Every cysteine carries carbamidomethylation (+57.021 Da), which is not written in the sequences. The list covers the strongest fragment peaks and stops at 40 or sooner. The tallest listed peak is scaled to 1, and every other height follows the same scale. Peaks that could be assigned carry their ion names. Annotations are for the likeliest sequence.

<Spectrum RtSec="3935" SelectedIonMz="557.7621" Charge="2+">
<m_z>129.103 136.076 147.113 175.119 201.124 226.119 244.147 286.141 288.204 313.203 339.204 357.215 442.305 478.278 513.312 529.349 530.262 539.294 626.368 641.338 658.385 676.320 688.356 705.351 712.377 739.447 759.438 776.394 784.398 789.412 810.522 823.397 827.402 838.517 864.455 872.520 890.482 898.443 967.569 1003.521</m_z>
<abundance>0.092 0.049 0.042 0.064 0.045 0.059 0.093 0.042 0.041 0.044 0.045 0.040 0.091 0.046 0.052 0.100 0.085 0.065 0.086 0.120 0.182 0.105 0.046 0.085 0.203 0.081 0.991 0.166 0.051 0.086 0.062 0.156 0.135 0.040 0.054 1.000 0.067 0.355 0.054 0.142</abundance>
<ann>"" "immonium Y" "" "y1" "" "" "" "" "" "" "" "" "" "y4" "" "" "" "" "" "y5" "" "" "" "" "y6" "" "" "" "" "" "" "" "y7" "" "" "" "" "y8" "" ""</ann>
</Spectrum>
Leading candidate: SEADAYVFGR - 0.99
Mass error: +0.5 ppm; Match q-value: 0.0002; Protein match: Uncharacterized protein (BN1205_067710, V4ZBH1); Neutral mass: 1113.510 Da; Order taken from the database: S1-E2, V7-G9
Apparently also in the isolation window: DKLTELQLR/2 at m/z 558.33, with y2 288.204, b3 357.215, y4 529.349, y5 658.385, y6 759.438, y7 872.520

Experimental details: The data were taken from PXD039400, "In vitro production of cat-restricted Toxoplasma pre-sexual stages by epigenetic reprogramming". Species in the dataset: Homo sapiens and Toxoplasma gondii RH. Sample details: strain: RH AP2XII-1 mAID / AP2XI-2 mAID; material: infected human foreskin fibroblast cells; genotype: AP2XII-1 and AP2XI-2 conditional double knockdown (auxin-inducible degron); treatment: indole-3-acetic acid (AP2 depletion); time: 48 h; medium: DMEM with 10% fetal bovine serum. The digestion used trypsin. Instrument used: Q Exactive HF.